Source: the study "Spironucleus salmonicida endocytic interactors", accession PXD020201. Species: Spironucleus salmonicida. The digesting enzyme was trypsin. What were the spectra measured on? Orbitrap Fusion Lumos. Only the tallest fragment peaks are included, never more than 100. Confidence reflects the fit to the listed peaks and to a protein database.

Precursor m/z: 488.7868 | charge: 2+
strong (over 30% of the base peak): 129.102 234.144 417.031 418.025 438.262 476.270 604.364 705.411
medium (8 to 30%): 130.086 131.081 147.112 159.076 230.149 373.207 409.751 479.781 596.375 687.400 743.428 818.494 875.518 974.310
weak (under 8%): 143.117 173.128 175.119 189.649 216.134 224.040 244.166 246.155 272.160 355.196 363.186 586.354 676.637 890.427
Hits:
  TGLTKLESK [confident]
Modified residues: none; Formula: C42H77N11O15; Monoisotopic mass: 975.5601 Da; Share of listed intensity explained: 80%; From protein: Dynein heavy chain (SS50377_15593, V6LJN2); Species: Spironucleus salmonicida; Neutral mass: 975.559 Da
Annotation: [(129.102, "y1-H2O"), (130.086, "y1-NH3"), (131.081, "a2"), (147.112, "y1"), (159.076, "b2"), (216.134, "y2-H2O"), (230.149, "int. TK"), (234.144, "y2"), (244.166, "a3"), (272.160, "b3"), (355.196, "b4-H2O"), (363.186, "y3"), (373.207, "b4"), (409.751, "y7++"), (438.262, "y8++"), (476.270, "y4"), (479.781, "prec-H2O++"), (586.354, "y5-H2O"), (596.375, "b6-H2O"), (604.364, "y5"), (687.400, "y6-H2O"), (705.411, "y6"), (743.428, "b7"), (818.494, "y7"), (875.518, "y8")]